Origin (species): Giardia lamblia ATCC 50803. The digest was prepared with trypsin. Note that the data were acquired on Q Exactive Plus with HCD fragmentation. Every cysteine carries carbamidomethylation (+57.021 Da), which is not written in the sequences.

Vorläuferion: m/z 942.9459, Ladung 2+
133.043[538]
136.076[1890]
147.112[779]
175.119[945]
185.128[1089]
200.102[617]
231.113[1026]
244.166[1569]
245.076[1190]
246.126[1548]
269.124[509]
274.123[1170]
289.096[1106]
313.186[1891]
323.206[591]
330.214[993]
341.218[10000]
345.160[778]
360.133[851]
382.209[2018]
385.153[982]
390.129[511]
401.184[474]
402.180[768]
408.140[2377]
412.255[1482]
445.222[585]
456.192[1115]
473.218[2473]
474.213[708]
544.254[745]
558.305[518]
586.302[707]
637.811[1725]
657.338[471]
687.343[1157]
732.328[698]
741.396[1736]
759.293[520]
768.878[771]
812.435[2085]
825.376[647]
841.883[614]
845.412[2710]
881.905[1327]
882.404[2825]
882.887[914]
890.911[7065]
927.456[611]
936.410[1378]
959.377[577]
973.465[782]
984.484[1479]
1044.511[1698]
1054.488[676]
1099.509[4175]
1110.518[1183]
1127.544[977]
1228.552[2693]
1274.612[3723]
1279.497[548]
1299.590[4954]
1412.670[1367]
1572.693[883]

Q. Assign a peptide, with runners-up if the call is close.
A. IAQCIAEN(+0.98)GDAPTMAPPK, probability 0.99

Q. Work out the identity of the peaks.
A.
133.043 → imm C(cam)
147.112 → y1
185.128 → b2
200.102 → internal AQ
244.166 → y2
245.076 → internal EN(+0.98)
246.126 → internal CI-28
274.123 → internal CI
289.096 → internal QC
313.186 → b3
323.206 → y3-18
341.218 → y3
345.160 → internal CIA
360.133 → internal AQC
401.184 → internal APTM
402.180 → internal QCI
412.255 → y4
445.222 → a4
456.192 → b4-17
473.218 → b4
558.305 → a5
586.302 → b5
657.338 → b6
741.396 → y7
812.435 → y8
841.883 → y16-18^2+
927.456 → y9
984.484 → y10
1099.509 → y11
1228.552 → y12
1299.590 → y13
1412.670 → y14
1572.693 → y15

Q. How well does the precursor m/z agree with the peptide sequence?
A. Error in ppm: +0.8 (calculated m/z 942.9451).